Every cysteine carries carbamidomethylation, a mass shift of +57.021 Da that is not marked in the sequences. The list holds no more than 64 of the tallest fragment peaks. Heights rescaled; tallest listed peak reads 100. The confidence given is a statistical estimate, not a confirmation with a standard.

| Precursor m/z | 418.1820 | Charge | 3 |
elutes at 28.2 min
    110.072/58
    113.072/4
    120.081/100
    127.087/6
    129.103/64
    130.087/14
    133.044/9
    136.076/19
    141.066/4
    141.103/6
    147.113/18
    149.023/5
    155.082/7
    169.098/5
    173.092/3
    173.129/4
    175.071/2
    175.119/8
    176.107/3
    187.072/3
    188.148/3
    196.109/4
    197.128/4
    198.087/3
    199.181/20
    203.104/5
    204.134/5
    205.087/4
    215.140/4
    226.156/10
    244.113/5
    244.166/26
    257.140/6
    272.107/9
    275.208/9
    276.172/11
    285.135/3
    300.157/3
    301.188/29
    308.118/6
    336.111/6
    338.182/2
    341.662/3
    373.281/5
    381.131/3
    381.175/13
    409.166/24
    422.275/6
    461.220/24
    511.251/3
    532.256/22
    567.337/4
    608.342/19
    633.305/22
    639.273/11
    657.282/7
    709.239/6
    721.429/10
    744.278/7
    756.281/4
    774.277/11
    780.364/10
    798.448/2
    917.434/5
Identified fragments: imm. H at 110.072, imm. F at 120.081, internal GP-CO at 127.087, y(1)-H2O at 129.103, y(1)-NH3 at 130.087, imm. C(cam) at 133.044, y(1) at 147.113, internal GP at 155.082, internal TA at 173.092, y(2)-H2O at 226.156, y(2) at 244.166, internal HF-CO at 257.140, b(3)-CH4SO at 272.107, internal HF at 285.135, y(3) at 301.188, b(3) at 336.111, b(4)-CH4SO at 409.166, y(4) at 461.220, y(5) at 532.256, y(6) at 633.305, b(6)-CH4SO at 657.282, y(7) at 780.364, y(8) at 917.434
Best candidate: MGM(ox)HFTACGPK, 55%; or M(ox)GMHFTACGPK, 40%
The fragments leave the site open.
Source protein: Ornithine carbamoyltransferase (HMPREF9195_01151, A0AA87TEX5) | Precursor neutral mass: 1251.524 Da

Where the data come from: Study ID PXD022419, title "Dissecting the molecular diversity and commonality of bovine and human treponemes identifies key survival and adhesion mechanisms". Sample details: organism: Treponema sp. T19; material: cell pellet. Digestion: trypsin. For these measurements the instrument was Q Exactive.